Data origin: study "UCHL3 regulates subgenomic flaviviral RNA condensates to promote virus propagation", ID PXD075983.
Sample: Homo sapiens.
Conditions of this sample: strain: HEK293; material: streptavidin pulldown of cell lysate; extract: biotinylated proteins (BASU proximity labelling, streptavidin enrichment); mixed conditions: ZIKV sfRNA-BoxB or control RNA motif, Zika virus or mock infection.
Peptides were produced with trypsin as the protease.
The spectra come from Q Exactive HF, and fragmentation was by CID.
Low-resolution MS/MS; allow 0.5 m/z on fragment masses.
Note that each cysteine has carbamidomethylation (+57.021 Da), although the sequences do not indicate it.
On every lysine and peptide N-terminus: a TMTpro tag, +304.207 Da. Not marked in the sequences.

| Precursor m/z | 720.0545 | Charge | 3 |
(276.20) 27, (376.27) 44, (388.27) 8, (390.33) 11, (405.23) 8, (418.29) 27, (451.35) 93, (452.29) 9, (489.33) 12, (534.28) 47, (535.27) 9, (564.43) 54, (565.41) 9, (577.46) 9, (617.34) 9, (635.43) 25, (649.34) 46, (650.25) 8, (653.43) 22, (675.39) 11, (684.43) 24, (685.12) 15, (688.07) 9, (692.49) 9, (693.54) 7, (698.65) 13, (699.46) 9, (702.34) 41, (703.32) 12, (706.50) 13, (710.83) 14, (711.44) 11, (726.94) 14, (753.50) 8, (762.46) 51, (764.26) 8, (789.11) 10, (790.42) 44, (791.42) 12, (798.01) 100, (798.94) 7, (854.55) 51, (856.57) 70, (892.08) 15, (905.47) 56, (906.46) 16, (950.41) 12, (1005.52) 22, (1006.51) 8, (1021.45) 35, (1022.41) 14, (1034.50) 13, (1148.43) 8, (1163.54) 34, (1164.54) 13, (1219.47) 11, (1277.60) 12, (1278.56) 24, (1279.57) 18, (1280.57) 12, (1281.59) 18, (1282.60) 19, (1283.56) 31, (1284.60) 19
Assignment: APGM(ox)NTIDQGM(ox)AALK
Probability correct: 98%
Calculated mass: 2157.1419 Da | Mass error: -0.1 ppm | Explained intensity: 44% | Backbone bonds with an ion: 8 of 14 | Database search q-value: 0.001 | Species: Homo sapiens | Order taken from the database: P2-N5, T6-I7, D8-G10
Fragment ions: b1 at 376.27, y1 at 451.35, y1 iso1 at 452.29, y2 at 564.43, y2 iso1 at 565.41, y8^2 at 577.46, y3 at 635.43, a4 at 649.34, b10^2 at 653.43, y10-18^2 at 675.39, y10^2 at 684.43, y4 at 706.50, b11^2 at 726.94, b12-18^2 at 753.50, b12^2 at 762.46, b13-18^2 at 789.11, b13^2 at 798.01, b14^2 at 854.55, y14^2 at 892.08, b7 at 1005.52, b7 iso1 at 1006.51